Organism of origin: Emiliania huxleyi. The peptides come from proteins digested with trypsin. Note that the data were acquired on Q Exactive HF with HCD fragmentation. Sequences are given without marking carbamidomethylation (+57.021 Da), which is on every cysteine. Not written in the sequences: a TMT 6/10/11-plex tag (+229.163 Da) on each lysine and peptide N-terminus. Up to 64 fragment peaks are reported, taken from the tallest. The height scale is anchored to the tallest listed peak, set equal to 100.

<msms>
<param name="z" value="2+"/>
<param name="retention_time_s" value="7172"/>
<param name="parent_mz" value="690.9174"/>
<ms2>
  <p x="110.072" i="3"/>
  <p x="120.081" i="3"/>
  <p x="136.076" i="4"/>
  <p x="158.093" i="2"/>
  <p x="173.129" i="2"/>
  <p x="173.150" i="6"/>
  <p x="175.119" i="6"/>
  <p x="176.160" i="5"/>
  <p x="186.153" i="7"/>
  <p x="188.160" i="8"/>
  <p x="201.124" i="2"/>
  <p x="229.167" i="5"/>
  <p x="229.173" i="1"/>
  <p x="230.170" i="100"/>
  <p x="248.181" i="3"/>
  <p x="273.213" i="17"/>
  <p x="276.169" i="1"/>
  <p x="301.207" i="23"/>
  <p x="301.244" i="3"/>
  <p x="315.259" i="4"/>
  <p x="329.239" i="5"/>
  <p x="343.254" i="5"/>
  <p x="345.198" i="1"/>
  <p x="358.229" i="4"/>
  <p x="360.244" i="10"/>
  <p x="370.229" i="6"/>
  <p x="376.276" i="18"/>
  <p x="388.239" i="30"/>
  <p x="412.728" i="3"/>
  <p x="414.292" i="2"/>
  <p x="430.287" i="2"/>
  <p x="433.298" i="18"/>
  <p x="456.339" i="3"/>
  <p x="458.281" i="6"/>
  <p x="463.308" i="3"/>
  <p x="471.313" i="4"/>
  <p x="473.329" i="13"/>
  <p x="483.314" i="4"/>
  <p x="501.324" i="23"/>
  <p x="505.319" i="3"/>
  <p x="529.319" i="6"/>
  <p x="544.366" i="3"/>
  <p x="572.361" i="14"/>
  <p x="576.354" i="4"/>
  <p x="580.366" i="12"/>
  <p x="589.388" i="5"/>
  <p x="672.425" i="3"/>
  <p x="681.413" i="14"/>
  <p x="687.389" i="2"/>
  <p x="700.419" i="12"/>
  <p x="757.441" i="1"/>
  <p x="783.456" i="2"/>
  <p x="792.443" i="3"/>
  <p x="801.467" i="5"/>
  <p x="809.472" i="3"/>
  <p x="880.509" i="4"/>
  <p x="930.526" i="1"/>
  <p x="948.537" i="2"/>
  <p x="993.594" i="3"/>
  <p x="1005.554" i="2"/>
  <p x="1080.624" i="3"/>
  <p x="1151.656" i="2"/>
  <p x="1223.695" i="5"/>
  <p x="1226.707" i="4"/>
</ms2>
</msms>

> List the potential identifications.
ASLAQTFGK
Match probability: 0.99
Also possible: n/a

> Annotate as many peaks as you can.
376.276 [y1], 433.298 [y2], 580.366 [y3], 681.413 [y4], 809.472 [y5], 880.509 [y6], 993.594 [y7], 1080.624 [y8], 301.207 [b1], 388.239 [b2], 501.324 [b3], 572.361 [b4], 700.419 [b5], 801.467 [b6], 948.537 [b7], 1005.554 [b8], 792.443 [y5-NH3], 370.229 [b2-H2O], 483.314 [b3-H2O], 783.456 [b6-H2O], 930.526 [b7-H2O], 273.213 [a1], 360.244 [a2], 473.329 [a3], 544.366 [a4], 672.425 [a5], 173.129 [int(SL-CO)], 201.124 [int(SL)], 120.081 [imm(F)], 230.170 [cleaved tag]